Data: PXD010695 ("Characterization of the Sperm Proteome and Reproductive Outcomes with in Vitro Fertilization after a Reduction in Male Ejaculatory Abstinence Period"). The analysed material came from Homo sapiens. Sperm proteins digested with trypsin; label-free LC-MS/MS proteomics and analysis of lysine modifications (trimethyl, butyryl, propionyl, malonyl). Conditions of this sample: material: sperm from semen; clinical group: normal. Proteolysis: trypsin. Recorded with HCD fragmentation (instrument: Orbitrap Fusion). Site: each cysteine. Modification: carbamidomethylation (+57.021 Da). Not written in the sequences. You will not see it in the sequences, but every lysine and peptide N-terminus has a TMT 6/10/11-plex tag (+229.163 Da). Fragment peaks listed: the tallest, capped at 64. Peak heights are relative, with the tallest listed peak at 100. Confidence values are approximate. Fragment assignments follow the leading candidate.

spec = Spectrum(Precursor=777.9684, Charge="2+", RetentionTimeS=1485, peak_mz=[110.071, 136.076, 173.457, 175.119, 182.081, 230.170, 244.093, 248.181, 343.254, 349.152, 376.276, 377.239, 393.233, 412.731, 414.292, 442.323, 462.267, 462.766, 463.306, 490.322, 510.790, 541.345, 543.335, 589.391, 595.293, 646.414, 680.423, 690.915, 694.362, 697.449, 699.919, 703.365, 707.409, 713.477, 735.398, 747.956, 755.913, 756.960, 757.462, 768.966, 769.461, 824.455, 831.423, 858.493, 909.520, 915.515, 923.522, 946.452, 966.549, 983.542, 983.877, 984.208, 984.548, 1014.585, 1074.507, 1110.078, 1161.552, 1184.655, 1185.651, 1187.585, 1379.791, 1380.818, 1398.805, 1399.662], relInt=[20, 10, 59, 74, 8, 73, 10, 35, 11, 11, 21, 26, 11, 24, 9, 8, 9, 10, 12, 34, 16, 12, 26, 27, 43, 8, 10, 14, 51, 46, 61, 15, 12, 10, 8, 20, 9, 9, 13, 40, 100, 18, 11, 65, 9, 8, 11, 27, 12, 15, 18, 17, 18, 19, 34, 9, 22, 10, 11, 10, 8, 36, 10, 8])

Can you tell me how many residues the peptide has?
It contains 12 residues.

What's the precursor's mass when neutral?
1553.922 Da, calculated as (m/z − 1.00728) × 2.

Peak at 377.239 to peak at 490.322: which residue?
That is a gap of 113.083, so it matches leucine or isoleucine (L/I) (residue mass 113.084).

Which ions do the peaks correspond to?
175.119 [y1], 697.449 [y6], 909.520 [y8], 966.549 [y9], 377.239 [b1], 490.322 [b2], 589.391 [b3], 646.414 [b4], 858.493 [b6], 915.515 [b7], 1014.585 [b8], 1380.818 [b11], 690.915 [b11++], 680.423 [y6-NH3], 768.966 [precursor-H2O++], 769.461 [precursor-NH3++], 230.170 [whole tag]

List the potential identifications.
FLVGPDGVPLRR
ID confidence: very strong, 99%

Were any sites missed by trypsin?
Missed cleavage count: 1; located after R11.

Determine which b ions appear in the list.
b1, b2, b3, b4, b6, b7, b8 and b11.

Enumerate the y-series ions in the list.
y1, y6, y8 and y9.